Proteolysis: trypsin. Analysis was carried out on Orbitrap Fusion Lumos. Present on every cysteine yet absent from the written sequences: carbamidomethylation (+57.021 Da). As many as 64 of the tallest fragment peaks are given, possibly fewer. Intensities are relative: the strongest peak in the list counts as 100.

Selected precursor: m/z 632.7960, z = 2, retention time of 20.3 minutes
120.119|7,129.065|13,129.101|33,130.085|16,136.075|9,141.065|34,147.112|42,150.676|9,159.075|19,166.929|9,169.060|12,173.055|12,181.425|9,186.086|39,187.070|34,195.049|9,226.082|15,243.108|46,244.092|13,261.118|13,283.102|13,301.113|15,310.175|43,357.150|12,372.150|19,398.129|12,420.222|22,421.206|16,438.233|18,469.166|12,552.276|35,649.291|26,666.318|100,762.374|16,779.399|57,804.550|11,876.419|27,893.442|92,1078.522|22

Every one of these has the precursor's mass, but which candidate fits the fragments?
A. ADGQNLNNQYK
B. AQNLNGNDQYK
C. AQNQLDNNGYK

It is A, ADGQNLNNQYK.

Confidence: confident, 99%
Identified fragments: 147.112 y1 | 310.175 y2 | 438.233 y3 | 552.276 y4 | 666.318 y5 | 779.399 y6 | 893.442 y7 | 1078.522 y9 | 187.070 b2 | 244.092 b3 | 372.150 b4 | 129.101 y1-H2O | 130.085 y1-NH3 | 420.222 y3-H2O | 421.206 y3-NH3 | 649.291 y5-NH3 | 762.374 y6-NH3 | 876.419 y7-NH3 | 169.060 b2-H2O | 226.082 b3-H2O | 469.166 b5-NH3 | 159.075 a2 | 173.055 internal DG | 186.086 internal GQ | 243.108 internal QN | 301.113 internal DGQ | 357.150 internal NNQ | 136.075 imm. Y